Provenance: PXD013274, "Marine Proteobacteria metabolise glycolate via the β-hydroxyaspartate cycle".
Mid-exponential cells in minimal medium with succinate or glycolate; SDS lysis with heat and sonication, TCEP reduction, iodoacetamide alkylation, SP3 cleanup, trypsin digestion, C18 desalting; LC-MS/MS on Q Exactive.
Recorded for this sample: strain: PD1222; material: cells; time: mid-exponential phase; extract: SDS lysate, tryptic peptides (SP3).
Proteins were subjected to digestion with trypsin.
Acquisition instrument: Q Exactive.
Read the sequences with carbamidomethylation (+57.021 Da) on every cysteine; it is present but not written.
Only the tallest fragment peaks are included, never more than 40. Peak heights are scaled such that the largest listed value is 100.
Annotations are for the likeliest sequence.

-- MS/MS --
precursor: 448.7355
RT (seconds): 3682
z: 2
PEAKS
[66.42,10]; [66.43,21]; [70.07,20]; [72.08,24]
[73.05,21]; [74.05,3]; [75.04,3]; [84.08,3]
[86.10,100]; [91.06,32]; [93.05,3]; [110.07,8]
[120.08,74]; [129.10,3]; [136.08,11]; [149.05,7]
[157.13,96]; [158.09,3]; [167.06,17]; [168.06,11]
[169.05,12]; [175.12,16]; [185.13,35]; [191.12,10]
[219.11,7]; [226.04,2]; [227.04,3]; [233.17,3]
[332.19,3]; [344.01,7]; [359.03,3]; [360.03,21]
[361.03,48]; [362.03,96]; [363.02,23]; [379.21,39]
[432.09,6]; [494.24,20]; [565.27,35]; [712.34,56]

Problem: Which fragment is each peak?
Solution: 175.12: y1 +R; 379.21: y3 +GF; 494.24: y4 +D; 565.27: y5 +A; 712.34: y6 +F; 185.13: b2 +AL; 332.19: b3 +F; 158.09: y1-NH3; 157.13: a2; 191.12: internal-FA-CO; 219.11: internal-FA; 86.10: L/I immonium; 120.08: F immonium

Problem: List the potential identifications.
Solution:
1. ALFADGFR, 99%

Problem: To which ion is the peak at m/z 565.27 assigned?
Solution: That peak, m/z 565.27, is y5: the last 5 residues (ADGFR), charge 1+.

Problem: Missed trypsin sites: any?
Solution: There are none.